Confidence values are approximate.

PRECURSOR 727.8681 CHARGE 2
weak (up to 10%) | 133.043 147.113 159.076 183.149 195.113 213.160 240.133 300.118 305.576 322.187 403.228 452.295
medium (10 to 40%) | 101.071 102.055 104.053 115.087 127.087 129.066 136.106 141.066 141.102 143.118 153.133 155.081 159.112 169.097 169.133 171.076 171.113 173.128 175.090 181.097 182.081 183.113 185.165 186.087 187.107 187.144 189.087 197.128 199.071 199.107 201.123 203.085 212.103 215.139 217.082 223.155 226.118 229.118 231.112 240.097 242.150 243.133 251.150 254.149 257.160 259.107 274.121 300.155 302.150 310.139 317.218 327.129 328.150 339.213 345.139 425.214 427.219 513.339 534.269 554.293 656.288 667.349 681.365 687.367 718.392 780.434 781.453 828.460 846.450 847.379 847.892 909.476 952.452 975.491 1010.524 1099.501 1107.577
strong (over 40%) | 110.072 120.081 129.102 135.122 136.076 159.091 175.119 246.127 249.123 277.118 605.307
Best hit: EFAPTEVNDIWK(+6) (0.99)
PTMs: a heavy SILAC label on K12
Formula: C61[13C]6H97N15O21
Share of listed intensity explained: 31%
Backbone bonds with an ion: 9 of 11
Species: Mus musculus
Residues whose order the peaks leave open: E1-F2, N8-D9
Assigned peaks: 102.055 a1, 120.081 immonium F, 135.122 y1-H2O, 136.106 y1-NH3, 153.133 y1, 159.091 immonium W, 249.123 a2, 259.107 b2-H2O, 277.118 b2, 310.139 internal-PTE-H2O, 322.187 y2-NH3, 328.150 internal-PTE, 339.213 y2, 427.219 internal-PTEV, 452.295 y3, 554.293 y9^2, 656.288 internal-PTEVND, 681.365 y5, 780.434 y6, 909.476 y7, 1010.524 y8, 1099.501 b10-NH3, 1107.577 y9

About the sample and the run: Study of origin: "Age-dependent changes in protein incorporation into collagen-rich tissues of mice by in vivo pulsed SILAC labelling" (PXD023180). The material is from Mus musculus. Sample details: treatment: pulsed SILAC heavy lysine diet. Peptides were produced with trypsin as the protease. For these spectra the fragmentation method was HCD.